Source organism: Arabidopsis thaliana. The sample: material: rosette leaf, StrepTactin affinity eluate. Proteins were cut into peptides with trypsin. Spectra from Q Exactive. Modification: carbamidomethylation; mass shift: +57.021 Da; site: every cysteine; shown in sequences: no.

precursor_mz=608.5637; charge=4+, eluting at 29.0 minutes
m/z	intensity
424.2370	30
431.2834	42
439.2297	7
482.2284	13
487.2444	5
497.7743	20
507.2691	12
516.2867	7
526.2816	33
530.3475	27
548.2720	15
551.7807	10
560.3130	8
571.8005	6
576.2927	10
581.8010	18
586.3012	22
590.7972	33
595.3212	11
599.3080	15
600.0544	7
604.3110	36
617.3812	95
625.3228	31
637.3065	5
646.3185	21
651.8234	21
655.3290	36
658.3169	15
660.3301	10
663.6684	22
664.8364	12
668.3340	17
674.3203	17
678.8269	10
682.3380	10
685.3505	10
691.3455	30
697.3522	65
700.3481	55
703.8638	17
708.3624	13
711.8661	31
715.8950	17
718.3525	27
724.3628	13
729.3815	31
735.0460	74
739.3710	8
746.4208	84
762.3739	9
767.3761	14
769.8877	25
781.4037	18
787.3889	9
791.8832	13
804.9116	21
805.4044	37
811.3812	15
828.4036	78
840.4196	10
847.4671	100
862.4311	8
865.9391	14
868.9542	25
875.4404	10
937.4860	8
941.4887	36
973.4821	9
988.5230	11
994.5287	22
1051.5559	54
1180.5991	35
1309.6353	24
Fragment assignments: 530.3475 (y4+); 617.3812 (y5+ +S); 746.4208 (y6+ +E); 847.4671 (y7+ +T); 424.2370 (y7++); 994.5287 (y8+ +F); 497.7743 (y8++); 1051.5559 (y9+ +G); 526.2816 (y9++); 1180.5991 (y10+ +E); 590.7972 (y10++); 1309.6353 (y11+ +E); 655.3290 (y11++); 711.8661 (y12++ +L); 804.9116 (y13++ +W); 868.9542 (y14++ +K); 937.4860 (y15++ +H); 625.3228 (y15+++); 663.6684 (y16+++ +D); 697.3522 (y17+++ +T); 735.0460 (y18+++ +I); 729.3815 (y6-NH3+); 581.8010 (y10-H2O++); 646.3185 (y11-H2O++); 682.3380 (b11-NH3++); 604.3110 (p-NH3++++)
Potential peptides:
1. EVITDHKWLEEGFTESVQKR - very strong
Mods: none; Precursor error: +3.2 ppm; Explained intensity: 55%; Bond coverage: 15 of 19; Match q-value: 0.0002; Precursor neutral mass: 2430.226 Da
Probably mixed in: GSELQNYFTR (2+, m/z 607.80): 586.3012 (y4+); 700.3481 (y5+); 828.4036 (y6+); 941.4887 (y7+)